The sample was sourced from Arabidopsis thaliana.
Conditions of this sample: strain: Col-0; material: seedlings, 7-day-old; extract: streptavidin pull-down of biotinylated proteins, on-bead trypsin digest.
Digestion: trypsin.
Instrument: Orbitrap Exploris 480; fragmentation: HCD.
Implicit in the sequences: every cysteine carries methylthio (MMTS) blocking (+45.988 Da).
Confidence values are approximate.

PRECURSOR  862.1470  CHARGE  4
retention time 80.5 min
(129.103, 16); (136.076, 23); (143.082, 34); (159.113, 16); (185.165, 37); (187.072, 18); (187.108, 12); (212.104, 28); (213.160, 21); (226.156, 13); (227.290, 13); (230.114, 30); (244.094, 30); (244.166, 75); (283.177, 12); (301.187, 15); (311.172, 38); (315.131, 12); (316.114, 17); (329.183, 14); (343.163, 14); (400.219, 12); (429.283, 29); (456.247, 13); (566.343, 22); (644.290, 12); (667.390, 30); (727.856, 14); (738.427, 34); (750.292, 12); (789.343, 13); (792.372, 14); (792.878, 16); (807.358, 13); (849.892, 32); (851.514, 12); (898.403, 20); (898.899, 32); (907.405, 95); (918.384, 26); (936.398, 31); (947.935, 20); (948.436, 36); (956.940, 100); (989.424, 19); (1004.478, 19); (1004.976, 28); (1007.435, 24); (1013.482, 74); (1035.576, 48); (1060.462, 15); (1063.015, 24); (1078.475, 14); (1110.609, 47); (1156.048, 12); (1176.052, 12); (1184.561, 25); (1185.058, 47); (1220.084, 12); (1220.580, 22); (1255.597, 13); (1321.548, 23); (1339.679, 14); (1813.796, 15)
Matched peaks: 129.103: y(1)-H2O, 136.076: imm Y, 143.082: b(2), 159.113: internal SV-CO, 185.165: internal VL-CO, 187.072: internal GE, 187.108: internal SV, 212.104: b(3)-H2O, 213.160: internal VL, 226.156: y(2)-H2O, 230.114: b(3), 244.094: internal GGE, 244.166: y(2), 283.177: internal GKP, 301.187: a(4), 311.172: b(4)-H2O, 315.131: internal AGGE, 316.114: internal AED, 329.183: b(4), 343.163: internal GGEV, 400.219: b(5), 429.283: y(4), 566.343: y(5), 644.290: b(7), 667.390: y(6), 727.856: y(13)²⁺, 738.427: y(7), 789.343: b(8)-H2O, 792.372: y(14)²⁺, 792.878: y(14)²⁺ 13C, 807.358: b(8), 849.892: y(15)²⁺, 851.514: y(8), 898.403: y(16)-H2O²⁺, 898.899: y(16)-NH3²⁺, 907.405: y(16)²⁺, 918.384: b(9)-H2O, 936.398: b(9), 947.935: y(17)-H2O²⁺, 948.436: y(17)-H2O²⁺ 13C, 956.940: y(17)²⁺, 989.424: b(10)-H2O, 1004.478: y(18)-H2O²⁺, 1004.976: y(18)-NH3²⁺, 1007.435: b(10), 1013.482: y(18)²⁺, 1035.576: y(9)-H2O, 1060.462: b(11)-H2O, 1063.015: y(19)²⁺, 1078.475: b(11), 1110.609: y(10), 1156.048: y(21)²⁺, 1176.052: y(22)-NH3²⁺, 1184.561: y(22)²⁺, 1185.058: y(22)²⁺ 13C, 1220.084: y(23)²⁺, 1220.580: y(23)²⁺ 13C, 1255.597: y(24)²⁺, 1321.548: b(14), 1339.679: y(12), 1813.796: y(16)
Best hit: AASVAEDYEAAGGEVLVDDEDNDGW(ox)LATHGKPK
Match probability: 75%
Measured neutral mass: 3444.559 Da